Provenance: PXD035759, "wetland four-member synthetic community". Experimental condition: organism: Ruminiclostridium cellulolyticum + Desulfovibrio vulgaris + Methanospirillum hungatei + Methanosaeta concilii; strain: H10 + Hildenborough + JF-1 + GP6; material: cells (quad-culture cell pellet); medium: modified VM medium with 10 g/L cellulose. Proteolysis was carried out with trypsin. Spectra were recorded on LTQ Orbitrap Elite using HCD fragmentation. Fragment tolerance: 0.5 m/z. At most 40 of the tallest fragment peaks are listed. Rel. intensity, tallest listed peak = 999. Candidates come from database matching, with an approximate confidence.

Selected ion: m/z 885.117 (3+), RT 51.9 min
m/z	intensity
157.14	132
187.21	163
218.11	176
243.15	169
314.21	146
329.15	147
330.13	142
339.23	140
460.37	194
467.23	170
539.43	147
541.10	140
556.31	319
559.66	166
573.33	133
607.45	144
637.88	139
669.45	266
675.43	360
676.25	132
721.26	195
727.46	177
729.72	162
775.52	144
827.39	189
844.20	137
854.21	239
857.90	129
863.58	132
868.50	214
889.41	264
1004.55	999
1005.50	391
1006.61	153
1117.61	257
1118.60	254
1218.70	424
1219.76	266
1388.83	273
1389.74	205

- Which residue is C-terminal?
  K, that is, lysine.

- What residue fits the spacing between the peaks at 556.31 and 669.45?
  Delta = 113.14; match: leucine or isoleucine (L/I) (residue mass 113.08).

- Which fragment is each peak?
  218.11 = y2; 460.37 = y4; 675.43 = y6; 889.41 = y8; 1004.55 = y9; 1117.61 = y10; 1218.70 = y11; 1388.83 = y13; 243.15 = b2; 556.31 = b5; 669.45 = b6; 827.39 = b8; 339.23 = b3-H2O; 467.23 = b4-H2O; 329.15 = a3 or y3-H2O; 676.25 = y6 13C; 1005.50 = y9 13C; 1219.76 = y11 13C; 1389.74 = y13 13C

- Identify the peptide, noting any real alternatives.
  EINQAIGTYFQGLTLDDVSQLEAK
Probability correct: 0.99

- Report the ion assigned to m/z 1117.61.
  Ion: y10. m/z: 1117.61. Corresponds to the last 10 residues (LDDVSQLEAK), charge 1+.

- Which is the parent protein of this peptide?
  Flagellar protein FliL (Ccel_2040, B8I3P3, Ruminiclostridium cellulolyticum), residues 109 to 132.

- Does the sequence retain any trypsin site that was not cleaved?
  Missed sites: 0.